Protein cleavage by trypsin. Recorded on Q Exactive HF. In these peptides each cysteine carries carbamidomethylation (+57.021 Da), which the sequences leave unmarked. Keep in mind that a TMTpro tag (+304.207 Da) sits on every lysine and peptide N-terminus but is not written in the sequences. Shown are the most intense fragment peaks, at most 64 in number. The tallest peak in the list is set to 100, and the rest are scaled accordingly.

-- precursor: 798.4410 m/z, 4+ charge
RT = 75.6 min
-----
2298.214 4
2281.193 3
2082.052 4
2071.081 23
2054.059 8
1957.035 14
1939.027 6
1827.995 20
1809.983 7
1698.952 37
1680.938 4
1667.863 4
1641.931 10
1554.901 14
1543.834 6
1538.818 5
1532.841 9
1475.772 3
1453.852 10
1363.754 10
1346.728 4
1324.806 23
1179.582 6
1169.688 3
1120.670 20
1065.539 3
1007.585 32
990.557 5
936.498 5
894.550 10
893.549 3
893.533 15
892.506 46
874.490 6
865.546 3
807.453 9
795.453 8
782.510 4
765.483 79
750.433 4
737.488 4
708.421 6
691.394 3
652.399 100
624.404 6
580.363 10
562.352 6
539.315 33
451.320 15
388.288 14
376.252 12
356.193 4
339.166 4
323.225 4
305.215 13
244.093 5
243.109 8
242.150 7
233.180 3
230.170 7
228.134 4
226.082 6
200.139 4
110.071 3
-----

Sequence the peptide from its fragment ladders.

Given a precursor m/z of 798.4410 and a charge of 4+, the neutral mass equals 3189.735 Da.

y ladder, starting at 19.018 for water plus a proton, read from the C-terminus:
y1 451.320: +432.302 = K(+304.21)
y2 580.363: +129.043 = E
y3 708.421: +128.058 = Q
y4 795.453: +87.032 = S
y5 892.506: +97.053 = P
y6 1324.806: +432.300 = K(+304.21)
y7 1453.852: +129.046 = E
y8 1554.901: +101.049 = T
y9 1641.931: +87.030 = S
y10 1698.952: +57.021 = G
y11 1827.995: +129.043 = E
y12 1957.035: +129.040 = E
y13 2071.081: +114.046 = N
y15 2298.214: +227.133 = possibly A + R, or L/I + N, or Q + V (order not shown)
What is left from the last y ion to MH+: 892.53 = a gap, left open

b series, read from the N-terminus, starting from a proton (1.007):
b1 376.252: +375.245 = A with the terminal +304.21
b2 539.315: +163.063 = Y
b3 652.399: +113.084 = L/I
b4 765.483: +113.084 = L/I
b5 893.549: +128.066 = Q
b6 1007.585: +114.036 = N
b7 1120.670: +113.085 = L/I
b9 1363.754: +243.084 = possibly D + Q, or E + N, or G + W (order not shown)

Match = AYLLQNLNEEGSTEKPSQEK, mass (calc.) = 3189.734 Da. Note that the steps do not separate L from I.

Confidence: 99%
Peak annotations: 200.139 -> int NL-CO, 226.082 -> int NE-H2O, 228.134 -> int NL, 242.150 -> int LQ, 243.109 -> int QN, 244.093 -> int NE, 305.215 -> intact tag, 356.193 -> int LQN, 376.252 -> b1, 451.320 -> y1, 539.315 -> b2, 562.352 -> y2-H2O, 580.363 -> y2, 624.404 -> a3, 652.399 -> b3, 691.394 -> y3-NH3, 708.421 -> y3, 737.488 -> a4, 750.433 -> int STEK, 765.483 -> b4, 795.453 -> y4, 865.546 -> a5, 874.490 -> y5-H2O, 892.506 -> y5, 893.549 -> b5, 990.557 -> b6-NH3, 1007.585 -> b6, 1120.670 -> b7, 1324.806 -> y6, 1346.728 -> b9-NH3, 1363.754 -> b9, 1453.852 -> y7, 1475.772 -> b10-NH3, 1554.901 -> y8, 1641.931 -> y9, 1680.938 -> y10-H2O, 1698.952 -> y10, 1809.983 -> y11-H2O, 1827.995 -> y11, 1939.027 -> y12-H2O, 1957.035 -> y12, 2054.059 -> y13-NH3, 2071.081 -> y13, 2298.214 -> y15